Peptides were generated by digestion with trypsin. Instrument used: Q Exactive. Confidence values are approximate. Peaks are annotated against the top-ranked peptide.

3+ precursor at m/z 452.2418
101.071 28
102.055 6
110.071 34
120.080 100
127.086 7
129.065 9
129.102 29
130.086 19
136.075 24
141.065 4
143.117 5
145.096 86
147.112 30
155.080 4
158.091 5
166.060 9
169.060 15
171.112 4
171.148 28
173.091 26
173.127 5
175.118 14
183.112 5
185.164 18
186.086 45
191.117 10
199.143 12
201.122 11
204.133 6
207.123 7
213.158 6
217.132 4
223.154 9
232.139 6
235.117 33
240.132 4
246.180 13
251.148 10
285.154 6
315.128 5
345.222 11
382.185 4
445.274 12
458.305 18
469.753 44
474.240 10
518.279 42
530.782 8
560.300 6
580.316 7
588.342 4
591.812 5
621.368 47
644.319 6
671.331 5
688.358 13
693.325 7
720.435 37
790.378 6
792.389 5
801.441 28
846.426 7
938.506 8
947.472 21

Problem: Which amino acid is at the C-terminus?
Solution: K, that is, lysine.

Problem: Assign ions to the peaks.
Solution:
y1 +K: 147.112
y2 +V: 246.180
y4 +AQ: 445.274
y5 +D: 560.300
y6 +Q: 688.358
y7 +L: 801.441
y8 +H: 938.506
y8(2+): 469.753
y9(2+) +P: 518.279
y10(2+) +F: 591.812
b2 +TA: 173.091
y1-18: 129.102
y1-17: 130.086
y6-17: 671.331
b2-18: 155.080
a2: 145.096
int PH-28: 207.123
int HL-28: 223.154
int PH: 235.117
int HL: 251.148
int QDA: 315.128
int FPH: 382.185
immonium Q: 101.071
immonium H: 110.071
immonium F: 120.080

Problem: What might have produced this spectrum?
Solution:
1) TAFPHLQDAQVK: confident

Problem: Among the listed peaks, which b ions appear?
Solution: b2.